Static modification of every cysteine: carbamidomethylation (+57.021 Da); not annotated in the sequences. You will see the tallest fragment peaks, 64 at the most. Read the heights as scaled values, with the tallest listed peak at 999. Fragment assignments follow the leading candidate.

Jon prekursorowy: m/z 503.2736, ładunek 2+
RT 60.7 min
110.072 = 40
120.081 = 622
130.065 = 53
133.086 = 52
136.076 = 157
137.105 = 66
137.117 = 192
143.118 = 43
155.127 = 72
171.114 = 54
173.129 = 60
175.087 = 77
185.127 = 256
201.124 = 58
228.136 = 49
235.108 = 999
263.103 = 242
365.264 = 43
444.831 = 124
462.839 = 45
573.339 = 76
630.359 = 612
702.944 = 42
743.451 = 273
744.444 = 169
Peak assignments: 120.081 is F immonium, 143.118 is LG-CO internal, 171.114 is LG internal, 185.127 is y1, 228.136 is LGG internal, 235.108 is a2, 263.103 is b2, 573.339 is y5, 630.359 is y6, 743.451 is y7
Likeliest peptide: DFLGGLAFR[Label:13C(6)15N(4)]
Confidence in the match: 0.98
Alternative assignments: nothing close
Mods: a heavy SILAC label on R9 | Formula: C41[13C]6H70N8[15N]4O12 | Calculated monoisotopic mass: 1004.5319 Da | Error: +0.8 ppm | Bond coverage: 4 of 8 | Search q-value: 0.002 | Precursor neutral mass: 1004.533 Da | Residues the ladder does not order: D1-F2, G5-F8

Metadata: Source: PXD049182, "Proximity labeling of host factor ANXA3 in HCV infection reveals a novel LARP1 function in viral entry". Recorded for this sample: organism: Homo sapiens; hepatitis C virus; strain: Huh7.5; material: cell lysate streptavidin pull-down; extract: biotinylated proteins, streptavidin enrichment, in-gel trypsin digest. The protein sample was treated with trypsin for digestion. Note that the data were acquired on Q Exactive with HCD fragmentation.